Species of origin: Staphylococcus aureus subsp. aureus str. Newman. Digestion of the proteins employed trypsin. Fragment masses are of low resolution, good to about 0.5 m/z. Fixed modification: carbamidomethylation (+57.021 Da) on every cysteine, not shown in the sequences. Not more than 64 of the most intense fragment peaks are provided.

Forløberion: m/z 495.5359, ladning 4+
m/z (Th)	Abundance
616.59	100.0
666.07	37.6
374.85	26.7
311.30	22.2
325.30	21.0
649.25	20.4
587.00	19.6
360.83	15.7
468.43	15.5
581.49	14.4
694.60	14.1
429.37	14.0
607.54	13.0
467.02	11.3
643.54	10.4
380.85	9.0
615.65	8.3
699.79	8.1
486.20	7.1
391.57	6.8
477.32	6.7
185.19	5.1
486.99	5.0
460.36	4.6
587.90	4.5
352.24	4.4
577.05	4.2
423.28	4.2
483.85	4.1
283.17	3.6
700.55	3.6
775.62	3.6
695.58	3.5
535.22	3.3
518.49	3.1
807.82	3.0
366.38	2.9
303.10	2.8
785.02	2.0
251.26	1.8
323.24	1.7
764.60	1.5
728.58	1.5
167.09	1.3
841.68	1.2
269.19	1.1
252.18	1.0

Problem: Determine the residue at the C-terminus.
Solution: Arginine, written R.

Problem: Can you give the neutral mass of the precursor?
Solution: 1978.114 Da = 4 × (m/z − 1.00728).

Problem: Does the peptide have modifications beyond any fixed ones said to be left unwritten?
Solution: Modified: yes (a heavy SILAC label on R17).

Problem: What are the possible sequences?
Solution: LHHNFVGTEHILLGLIR[Label:13C(6)15N(4)], 99%

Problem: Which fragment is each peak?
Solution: {"185.19": "y1", "251.26": "b2", "325.30": "b5++", "374.85": "b6++", "429.37": "b11+++", "467.02": "b12+++", "468.43": "y4", "518.49": "b9++", "581.49": "y5", "587.00": "b10++", "607.54": "y11-H2O++", "616.59": "y11++", "643.54": "b11++", "649.25": "b5", "666.07": "y12++", "694.60": "y6", "695.58": "y6 isotope", "699.79": "b12++", "785.02": "b14++"}

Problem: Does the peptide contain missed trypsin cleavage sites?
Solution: Zero missed sites.